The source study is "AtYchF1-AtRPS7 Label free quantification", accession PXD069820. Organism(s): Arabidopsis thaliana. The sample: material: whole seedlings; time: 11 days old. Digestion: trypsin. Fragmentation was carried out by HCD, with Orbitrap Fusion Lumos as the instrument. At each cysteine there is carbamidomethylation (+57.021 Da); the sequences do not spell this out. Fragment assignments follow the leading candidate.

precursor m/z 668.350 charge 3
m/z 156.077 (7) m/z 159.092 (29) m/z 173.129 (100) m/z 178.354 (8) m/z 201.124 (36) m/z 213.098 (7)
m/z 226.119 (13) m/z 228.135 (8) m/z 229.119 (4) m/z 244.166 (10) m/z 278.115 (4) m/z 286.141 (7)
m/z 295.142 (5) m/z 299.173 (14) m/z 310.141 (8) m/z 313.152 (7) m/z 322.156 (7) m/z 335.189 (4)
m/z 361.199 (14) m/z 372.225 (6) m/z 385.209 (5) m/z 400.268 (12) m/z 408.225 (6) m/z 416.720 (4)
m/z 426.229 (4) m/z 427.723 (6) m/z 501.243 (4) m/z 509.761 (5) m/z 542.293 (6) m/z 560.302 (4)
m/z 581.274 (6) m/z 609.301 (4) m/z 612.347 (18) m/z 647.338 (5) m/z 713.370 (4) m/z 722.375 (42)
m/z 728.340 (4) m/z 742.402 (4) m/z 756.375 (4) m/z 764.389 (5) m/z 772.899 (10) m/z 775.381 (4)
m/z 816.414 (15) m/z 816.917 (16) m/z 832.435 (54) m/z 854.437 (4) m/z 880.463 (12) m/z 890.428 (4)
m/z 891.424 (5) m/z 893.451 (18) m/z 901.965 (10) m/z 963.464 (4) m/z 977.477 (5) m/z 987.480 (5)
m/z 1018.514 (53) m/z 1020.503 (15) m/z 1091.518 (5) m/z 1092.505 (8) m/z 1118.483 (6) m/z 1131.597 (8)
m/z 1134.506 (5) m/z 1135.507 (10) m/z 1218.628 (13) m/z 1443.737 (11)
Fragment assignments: y2 244.166; y3 400.268; y5 612.347; y6²⁺ 335.189; y7 832.435; y7²⁺ 416.720; y8 1018.514; y8²⁺ 509.761; y9 1131.597; y10 1218.628; y12 1443.737; y12²⁺ 722.375; y13²⁺ 772.899; y14²⁺ 816.414; y15²⁺ 901.965; b2 201.124; b3 372.225; b5 560.302; y8-NH3²⁺ 501.243; y12-H2O²⁺ 713.370; y13-NH3²⁺ 764.389; y15-NH3²⁺ 893.451; b5-H2O 542.293; b8-H2O 854.437; b8-H2O²⁺ 427.723; a2 173.129; int PQ 226.119; int STP 286.141; int PQS-H2O 295.142; int PQS 313.152; int PQSIWY 775.381; imm. W 159.092; y14²⁺ M+1 816.917
Potential peptides:
1) TVK[Carbamyl]STPQSIWYGPDRPK (65%)
2) [Carbamyl]-TVKSTPQSIWYGPDRPK (20%)
Neutral mass: 2002.028 Da